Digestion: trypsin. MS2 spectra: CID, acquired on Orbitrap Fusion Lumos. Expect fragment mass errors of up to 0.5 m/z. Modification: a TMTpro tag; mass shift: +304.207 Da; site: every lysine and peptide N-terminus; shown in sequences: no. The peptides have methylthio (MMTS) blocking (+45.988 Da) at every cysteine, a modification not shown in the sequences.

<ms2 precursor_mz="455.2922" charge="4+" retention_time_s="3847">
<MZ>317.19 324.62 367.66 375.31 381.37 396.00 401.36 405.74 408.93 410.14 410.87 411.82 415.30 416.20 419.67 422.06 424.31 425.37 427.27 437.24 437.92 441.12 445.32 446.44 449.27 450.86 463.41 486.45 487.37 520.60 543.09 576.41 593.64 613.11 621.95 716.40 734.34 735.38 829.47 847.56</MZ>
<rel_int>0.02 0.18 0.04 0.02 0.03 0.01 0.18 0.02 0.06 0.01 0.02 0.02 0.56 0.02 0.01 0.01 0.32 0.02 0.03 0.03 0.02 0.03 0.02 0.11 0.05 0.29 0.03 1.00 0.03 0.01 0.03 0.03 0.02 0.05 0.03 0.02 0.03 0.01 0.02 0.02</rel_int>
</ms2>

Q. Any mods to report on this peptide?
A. The answer is no.

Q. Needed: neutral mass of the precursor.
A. Using (m/z − 1.00728) × 4, the mass is 1817.140 Da.

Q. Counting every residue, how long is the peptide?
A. 12 amino acid residues.

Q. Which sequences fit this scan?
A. ASLGTLPLGKPR (confidence 99%)

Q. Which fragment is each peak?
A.
y(4)++	381.37
y(5)++	437.92
y(6)++	486.45
y(6)+++	324.62
y(7)++	543.09
y(9)++	621.95
b(2)	463.41
b(3)	576.41
b(5)	734.34
b(6)++	424.31
b(5)-H2O	716.40
y(9)+++ or b(6)-H2O++	415.30
p-H2O++++	450.86
b(5) isotope	735.38

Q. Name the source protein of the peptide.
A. Triple functional domain protein (TRIO, O75962), residues 2439 to 2450.

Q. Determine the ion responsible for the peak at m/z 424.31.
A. What appears at m/z 424.31 is b(6)++, namely the first 6 residues (ASLGTL), charge 2+.

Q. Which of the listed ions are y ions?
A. y4, y5, y6, y7 and y9.

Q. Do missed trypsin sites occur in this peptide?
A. None were missed.